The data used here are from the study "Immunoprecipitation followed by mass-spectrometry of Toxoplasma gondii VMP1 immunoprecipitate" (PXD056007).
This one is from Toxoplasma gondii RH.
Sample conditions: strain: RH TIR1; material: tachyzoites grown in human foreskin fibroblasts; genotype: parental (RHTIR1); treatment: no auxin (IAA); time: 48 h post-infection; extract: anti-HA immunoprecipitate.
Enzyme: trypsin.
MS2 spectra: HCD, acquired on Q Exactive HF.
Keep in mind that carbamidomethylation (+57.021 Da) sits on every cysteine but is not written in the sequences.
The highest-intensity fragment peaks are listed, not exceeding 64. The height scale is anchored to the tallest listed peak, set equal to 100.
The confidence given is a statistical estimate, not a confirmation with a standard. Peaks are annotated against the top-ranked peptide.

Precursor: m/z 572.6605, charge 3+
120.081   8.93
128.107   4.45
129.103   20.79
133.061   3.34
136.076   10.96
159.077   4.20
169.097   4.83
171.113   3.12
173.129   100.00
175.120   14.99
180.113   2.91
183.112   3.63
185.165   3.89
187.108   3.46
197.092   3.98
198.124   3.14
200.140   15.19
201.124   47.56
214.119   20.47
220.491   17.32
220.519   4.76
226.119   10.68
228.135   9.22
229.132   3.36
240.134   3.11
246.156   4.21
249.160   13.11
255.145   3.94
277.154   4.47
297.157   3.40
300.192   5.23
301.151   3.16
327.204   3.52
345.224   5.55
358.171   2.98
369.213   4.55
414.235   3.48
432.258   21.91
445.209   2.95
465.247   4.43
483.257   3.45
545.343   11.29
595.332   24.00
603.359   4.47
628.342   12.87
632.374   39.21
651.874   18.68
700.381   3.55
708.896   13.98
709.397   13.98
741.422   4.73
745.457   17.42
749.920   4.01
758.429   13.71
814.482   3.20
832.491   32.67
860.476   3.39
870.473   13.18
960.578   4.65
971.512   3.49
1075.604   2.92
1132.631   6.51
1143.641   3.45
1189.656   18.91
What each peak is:
int(SV-H2O)	169.097
int(LG)	171.113
a2+	173.129
y1+	175.120
b2-H2O+	183.112
int(SV)	187.108
int(NL-CO)	200.140
b2+	201.124
int(VN)	214.119
int(NL)	228.135
y2-NH3+	229.132
y2+	246.156
b3+	300.192
int(GS(fo)K)	301.151
int(LVN)	327.204
y3+	345.224
int(GGS(fo)K)	358.171
b4+	414.235
y4+	432.258
y5+	545.343
y12++	595.332
y6+	632.374
y13++	651.874
y14-NH3++	700.381
y14++	708.896
y14++ isotope	709.397
y7+	745.457
y15-NH3++	749.920
y15++	758.429
y8-H2O+	814.482
y8+	832.491
y9+	960.578
b10+	971.512
y10+	1075.604
y11+	1132.631
y12+	1189.656
Candidate: SLVNLGGS(fo)KSISISVAR, probability 0.90
Chemical formula: C73H130N22O25 | Error: +1.1 ppm | Share of listed intensity explained: 73% | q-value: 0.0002 | Protein match: Keratin, type II cytoskeletal 1 (KRT1, P04264) | Residues: 66-82 | Organism: Homo sapiens | Neutral mass: 1714.960 Da | Residues whose order the peaks leave open: S1-L2